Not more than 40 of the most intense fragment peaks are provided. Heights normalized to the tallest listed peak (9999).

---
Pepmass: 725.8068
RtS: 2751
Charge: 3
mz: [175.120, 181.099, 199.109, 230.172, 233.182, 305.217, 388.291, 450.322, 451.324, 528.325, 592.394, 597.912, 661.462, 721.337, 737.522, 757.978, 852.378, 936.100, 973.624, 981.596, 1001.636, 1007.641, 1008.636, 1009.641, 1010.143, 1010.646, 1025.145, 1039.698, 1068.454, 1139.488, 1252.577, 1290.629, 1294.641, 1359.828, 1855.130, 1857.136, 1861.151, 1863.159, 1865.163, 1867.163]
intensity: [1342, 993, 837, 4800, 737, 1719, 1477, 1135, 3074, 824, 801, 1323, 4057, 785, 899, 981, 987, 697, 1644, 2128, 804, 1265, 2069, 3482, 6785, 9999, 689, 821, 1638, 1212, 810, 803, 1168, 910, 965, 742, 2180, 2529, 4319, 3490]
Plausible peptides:
  (tmtpro)-K(tmtpro)EDK(tmtpro)TPLK(tmtpro) (0.98)
Precursor error: +9.4 ppm; Cleavages seen: 4 of 7; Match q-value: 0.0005; Species: Mus musculus
Fragment assignments:
- y3, 661.462
- y1, 451.324
- b3, 981.596
- intact tag, 305.217
- y5(2+), 597.912
- b5(2+), 757.978
- b1, 737.522

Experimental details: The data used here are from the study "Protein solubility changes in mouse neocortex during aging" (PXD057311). The sample material stems from Mus musculus. Recorded for this sample: run type: fraction series; material: neocortex; fraction: basic pH fraction 20. The sample was digested using trypsin. The instrument was Orbitrap Exploris 480, and the fragmentation method was HCD.